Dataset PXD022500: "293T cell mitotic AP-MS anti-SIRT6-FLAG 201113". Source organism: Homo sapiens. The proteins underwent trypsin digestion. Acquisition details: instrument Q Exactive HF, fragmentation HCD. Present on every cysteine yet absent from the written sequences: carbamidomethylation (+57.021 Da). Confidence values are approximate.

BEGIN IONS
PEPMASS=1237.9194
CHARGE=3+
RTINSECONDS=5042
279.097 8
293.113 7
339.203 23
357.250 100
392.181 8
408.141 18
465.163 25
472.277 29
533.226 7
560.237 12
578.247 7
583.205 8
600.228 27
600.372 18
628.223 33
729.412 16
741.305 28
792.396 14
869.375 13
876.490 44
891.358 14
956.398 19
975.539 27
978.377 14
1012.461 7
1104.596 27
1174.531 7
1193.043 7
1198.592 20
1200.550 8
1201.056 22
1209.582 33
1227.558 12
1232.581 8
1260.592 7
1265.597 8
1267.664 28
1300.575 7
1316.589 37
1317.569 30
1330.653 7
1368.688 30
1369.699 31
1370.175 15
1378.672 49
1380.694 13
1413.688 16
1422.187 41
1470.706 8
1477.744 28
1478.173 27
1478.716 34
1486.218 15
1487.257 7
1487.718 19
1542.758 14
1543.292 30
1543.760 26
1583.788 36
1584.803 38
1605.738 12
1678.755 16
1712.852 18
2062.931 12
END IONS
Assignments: y3 +PIK = 357.25, y4 +D = 472.28, y5 +K = 600.37, y6 +E = 729.41, y7 +F = 876.49, y8 +V = 975.54, y9 +E = 1104.60, y10 +Y = 1267.66, y11 +T = 1368.69, y13 +SQ = 1583.79, y13++ = 792.40, y14 +E = 1712.85, y20++ = 1209.58, y23++ +PLQ = 1378.67, y24++ +S = 1422.19, y25++ +Q = 1486.22, y26++ +L = 1542.76, b4 = 465.16, b5 +Y = 628.22, b6 +L = 741.31, b7 +Q = 869.38, b8 +S = 956.40, y20-NH3++ = 1201.06, y23-NH3++ = 1370.18, y24-NH3++ = 1413.69, b13-NH3 = 1487.72, a5 = 600.23, int(DY) = 279.10, int(YE) = 293.11, int(PLQ) = 339.20, int(DYL) = 392.18, int(YED) = 408.14, y11 isotope = 1369.70, y13 isotope = 1584.80
Sequences that fit:
1. GYEDYLQSPLQPLMDNLESQTYEVFEKDPIK and a sodium ion in place of a proton (+21.982 Da), position not fixed by the fragments (prob. 90%)
Observed mass: 3710.736 Da